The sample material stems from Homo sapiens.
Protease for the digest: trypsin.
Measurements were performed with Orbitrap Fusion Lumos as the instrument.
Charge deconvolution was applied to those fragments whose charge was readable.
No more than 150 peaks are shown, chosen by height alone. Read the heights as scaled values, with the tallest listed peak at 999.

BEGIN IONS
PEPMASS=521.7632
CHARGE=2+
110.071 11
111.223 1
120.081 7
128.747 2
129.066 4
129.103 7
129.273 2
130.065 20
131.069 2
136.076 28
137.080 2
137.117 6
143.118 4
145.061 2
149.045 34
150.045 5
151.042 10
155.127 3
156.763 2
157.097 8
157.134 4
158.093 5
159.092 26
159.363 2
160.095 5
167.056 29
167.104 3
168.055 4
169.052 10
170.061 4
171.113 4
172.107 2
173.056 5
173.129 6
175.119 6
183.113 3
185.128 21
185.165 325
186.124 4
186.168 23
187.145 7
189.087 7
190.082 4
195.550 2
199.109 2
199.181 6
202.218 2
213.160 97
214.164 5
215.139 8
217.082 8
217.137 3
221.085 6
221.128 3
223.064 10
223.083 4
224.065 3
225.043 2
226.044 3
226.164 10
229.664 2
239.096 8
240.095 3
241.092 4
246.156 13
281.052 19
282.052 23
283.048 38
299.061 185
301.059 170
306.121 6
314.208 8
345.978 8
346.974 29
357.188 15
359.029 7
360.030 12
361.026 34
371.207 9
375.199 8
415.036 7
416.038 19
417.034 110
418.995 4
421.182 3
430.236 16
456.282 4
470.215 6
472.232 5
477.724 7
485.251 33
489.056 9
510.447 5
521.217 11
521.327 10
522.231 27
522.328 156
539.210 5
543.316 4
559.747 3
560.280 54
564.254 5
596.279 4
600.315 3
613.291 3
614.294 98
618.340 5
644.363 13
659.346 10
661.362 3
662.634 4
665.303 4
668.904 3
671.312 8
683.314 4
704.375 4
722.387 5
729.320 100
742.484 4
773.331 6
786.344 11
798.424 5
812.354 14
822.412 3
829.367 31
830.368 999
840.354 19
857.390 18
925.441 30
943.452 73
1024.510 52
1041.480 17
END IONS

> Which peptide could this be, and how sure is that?
VITDENWR[+10.0083]
Estimated confidence: secure, 99%

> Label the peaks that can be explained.
185.128 → y(1)
371.207 → y(2)
485.251 → y(3)
614.294 → y(4)
729.320 → y(5)
830.368 → y(6)
943.452 → y(7)
472.232 → y(7)^2
213.160 → b(2)
314.208 → b(3)
596.279 → y(4)-H2O
812.354 → y(6)-H2O
925.441 → y(7)-H2O
185.165 → a(2)
187.145 → internal-IT-CO
189.087 → internal-TD-CO
215.139 → internal-IT
217.082 → internal-TD
159.092 → immonium W
160.095 → immonium W iso1
186.168 → a(2) iso1
214.164 → b(2) iso1

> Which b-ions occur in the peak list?
b2 and b3.

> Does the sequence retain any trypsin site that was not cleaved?
None.